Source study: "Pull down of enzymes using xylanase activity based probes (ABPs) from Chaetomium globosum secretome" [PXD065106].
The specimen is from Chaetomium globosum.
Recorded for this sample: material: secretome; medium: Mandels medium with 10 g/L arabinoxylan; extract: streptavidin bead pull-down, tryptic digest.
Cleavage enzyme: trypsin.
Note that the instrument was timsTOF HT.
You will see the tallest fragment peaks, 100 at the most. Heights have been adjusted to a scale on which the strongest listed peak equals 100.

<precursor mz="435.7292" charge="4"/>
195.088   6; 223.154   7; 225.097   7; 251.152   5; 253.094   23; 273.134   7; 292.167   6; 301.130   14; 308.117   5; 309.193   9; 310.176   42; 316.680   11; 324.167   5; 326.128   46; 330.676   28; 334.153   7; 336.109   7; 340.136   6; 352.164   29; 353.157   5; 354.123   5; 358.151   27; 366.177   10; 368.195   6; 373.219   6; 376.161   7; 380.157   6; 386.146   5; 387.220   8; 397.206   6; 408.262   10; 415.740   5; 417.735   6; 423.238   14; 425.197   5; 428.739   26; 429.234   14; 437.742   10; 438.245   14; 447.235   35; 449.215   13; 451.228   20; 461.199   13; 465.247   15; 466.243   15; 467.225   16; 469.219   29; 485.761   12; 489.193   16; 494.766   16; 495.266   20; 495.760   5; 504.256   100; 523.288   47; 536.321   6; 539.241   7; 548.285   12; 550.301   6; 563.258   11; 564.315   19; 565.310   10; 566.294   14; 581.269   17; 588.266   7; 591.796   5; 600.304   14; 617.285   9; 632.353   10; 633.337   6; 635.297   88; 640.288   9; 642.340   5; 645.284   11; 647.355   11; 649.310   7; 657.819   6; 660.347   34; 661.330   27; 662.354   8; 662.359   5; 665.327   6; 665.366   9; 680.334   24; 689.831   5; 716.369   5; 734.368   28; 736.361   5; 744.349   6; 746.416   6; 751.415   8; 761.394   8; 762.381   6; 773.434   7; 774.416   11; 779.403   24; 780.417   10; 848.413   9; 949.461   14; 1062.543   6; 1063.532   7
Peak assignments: [(310.176, "y2+ +YK"), (447.235, "y3+ +H"), (504.256, "y4+ +G"), (635.297, "y5+ +M"), (734.368, "y6+ +V"), (848.413, "y7+ +N"), (949.461, "y8+ +T"), (1062.543, "y9+ +I"), (600.304, "y10++ +H"), (657.819, "y11++ +D"), (292.167, "y2-H2O+"), (591.796, "y10-NH3++"), (649.310, "y11-NH3++"), (309.193, "b3-H2O+"), (408.262, "b4-H2O+"), (523.288, "b5-H2O+"), (660.347, "b6-H2O+"), (661.330, "b6-NH3+"), (330.676, "b6-H2O++"), (773.434, "b7-H2O+"), (774.416, "b7-NH3+"), (387.220, "b7-H2O++"), (437.742, "b8-H2O++"), (494.766, "b9-H2O++"), (495.266, "b9-NH3++"), (195.088, "internal GH"), (223.154, "internal HI-CO"), (225.097, "internal DH-CO"), (251.152, "internal HI"), (253.094, "internal DH"), (273.134, "internal HY-CO"), (301.130, "internal HY"), (326.128, "internal MGH"), (352.164, "internal VDH"), (358.151, "internal GHY"), (366.177, "internal DHI"), (425.197, "internal VMGH"), (451.228, "internal VVDH"), (465.247, "internal VDHI"), (466.243, "internal HITN"), (467.225, "internal DHIT"), (489.193, "internal MGHY")]
Possible peptides:
1. QVVVDHITNVMGHYK: 0.99
Molecular formula: C77H122N22O22S | Calculated mass: 1738.8825 Da | Explained intensity: 61% | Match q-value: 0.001 | Protein: Beta-xylanase (CHGG_03680, Q2H7X4) | Residues: 89-103 | Protein's organism: Chaetomium globosum | Precursor neutral mass: 1738.888 Da | Residues the ladder does not order: Q1-V4, Y14-K15